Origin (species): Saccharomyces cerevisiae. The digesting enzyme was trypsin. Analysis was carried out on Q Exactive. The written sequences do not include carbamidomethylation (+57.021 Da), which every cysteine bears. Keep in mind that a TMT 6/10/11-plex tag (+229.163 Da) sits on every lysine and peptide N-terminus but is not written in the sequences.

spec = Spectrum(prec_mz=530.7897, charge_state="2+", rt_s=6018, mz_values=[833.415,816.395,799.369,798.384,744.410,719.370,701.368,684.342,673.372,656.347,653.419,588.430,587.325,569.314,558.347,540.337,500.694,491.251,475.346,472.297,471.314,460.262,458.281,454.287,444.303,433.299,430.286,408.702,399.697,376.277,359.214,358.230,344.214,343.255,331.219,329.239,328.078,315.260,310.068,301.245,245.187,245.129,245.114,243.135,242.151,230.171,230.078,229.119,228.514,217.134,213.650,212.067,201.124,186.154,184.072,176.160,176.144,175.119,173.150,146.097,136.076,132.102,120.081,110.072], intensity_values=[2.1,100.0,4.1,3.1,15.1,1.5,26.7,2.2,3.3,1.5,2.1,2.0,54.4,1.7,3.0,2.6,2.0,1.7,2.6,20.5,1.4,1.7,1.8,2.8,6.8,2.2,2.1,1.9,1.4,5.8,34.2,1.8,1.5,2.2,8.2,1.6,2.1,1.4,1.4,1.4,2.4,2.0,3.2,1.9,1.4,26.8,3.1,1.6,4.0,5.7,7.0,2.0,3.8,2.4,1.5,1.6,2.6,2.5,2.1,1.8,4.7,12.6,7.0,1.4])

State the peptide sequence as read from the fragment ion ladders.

From precursor m/z 530.7897 and charge 2+, the neutral mass comes to 1059.565 Da.

Here is the b series, read from the N-terminus and starting from a proton (1.007):
b1 359.214: +358.207 = E with the terminal +229.16
b2 472.297: +113.083 = L/I
b3 587.325: +115.028 = D
b4 701.368: +114.043 = N
b5 816.395: +115.027 = D
How far from the last b ion to MH+ minus water? 226.17 = possibly L/I + L/I

Sequence with mass gaps: ELDND{226.17}. Leu and Ile weigh the same, so both are written L.

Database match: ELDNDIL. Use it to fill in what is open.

226.17: IL, 226.168 by calculation
The peptide's calculated mass is 1059.565 Da.

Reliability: very high, 99%
Peak identities:
y1 132.102
internal LD-CO 201.124
internal LD 229.119
internal DN 230.078
whole tag 230.171
y2 245.187
a1 331.219
b1 359.214
a2 444.303
b2-H2O 454.287
b2 472.297
b3-H2O 569.314
b3 587.325
a4 673.372
b4-NH3 684.342
b4 701.368
b5-H2O 798.384
b5-NH3 799.369
b5 816.395